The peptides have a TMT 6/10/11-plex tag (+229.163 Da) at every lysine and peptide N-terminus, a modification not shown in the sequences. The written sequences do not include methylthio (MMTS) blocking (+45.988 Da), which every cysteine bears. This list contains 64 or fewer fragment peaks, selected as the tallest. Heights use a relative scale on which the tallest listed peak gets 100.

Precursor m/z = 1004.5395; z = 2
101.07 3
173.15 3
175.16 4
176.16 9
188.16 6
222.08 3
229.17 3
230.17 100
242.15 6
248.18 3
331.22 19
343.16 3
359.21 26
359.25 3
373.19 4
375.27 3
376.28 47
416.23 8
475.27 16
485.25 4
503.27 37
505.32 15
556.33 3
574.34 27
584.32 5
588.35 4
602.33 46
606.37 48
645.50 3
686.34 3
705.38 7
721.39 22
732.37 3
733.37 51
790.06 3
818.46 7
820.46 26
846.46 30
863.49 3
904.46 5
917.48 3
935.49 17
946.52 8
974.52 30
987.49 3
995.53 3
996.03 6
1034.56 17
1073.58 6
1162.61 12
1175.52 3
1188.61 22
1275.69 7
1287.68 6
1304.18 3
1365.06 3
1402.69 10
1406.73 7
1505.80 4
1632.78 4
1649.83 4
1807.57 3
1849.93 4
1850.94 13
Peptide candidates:
1. EGSVMLQVDVDTEK (99%)
Modifications: only the fixed ones; Elemental formula: C80[13C]8H148N18[15N]2O30S; Calculated monoisotopic mass: 2007.0600 Da; Error: +2.2 ppm; Cleavages seen: 13 of 13; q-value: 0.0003; From protein: Methanethiol oxidase (SELENBP1, A0A5F9D1J7); Residues: 445-458; Species: Oryctolagus cuniculus; Stretches of unproven order: none
Peak annotations:
  101.07 imm Q
  230.17 intact tag
  242.15 LQ internal
  331.22 a1
  343.16 QVD internal
  359.21 b1
  359.25 y1-NH3
  373.19 MLQ internal
  376.28 y1
  416.23 b2
  475.27 a3
  485.25 b3-H2O
  503.27 b3
  505.32 y2
  574.34 a4
  584.32 b4-H2O
  588.35 y3-H2O
  602.33 b4
  606.37 y3
  705.38 a5
  721.39 y4
  733.37 b5
  818.46 a6
  820.46 y5
  846.46 b6
  917.48 y6-H2O
  935.49 y6
  946.52 a7
  974.52 b7
  995.53 prec-H2O²⁺
  996.03 prec-NH3²⁺
  1034.56 y7
  1073.58 b8
  1162.61 y8
  1188.61 b9
  1275.69 y9
  1287.68 b10
  1402.69 b11
  1406.73 y10
  1505.80 y11
  1632.78 b13

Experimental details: Sample: Oryctolagus cuniculus. Sample conditions: strain: New Zealand White; material: left ventricular myocardium; tmt channels: daunorubicin-treated and saline control, 3 animals each. Enzyme used for proteolysis: trypsin. MS instrument: Q Exactive | fragmentation: HCD.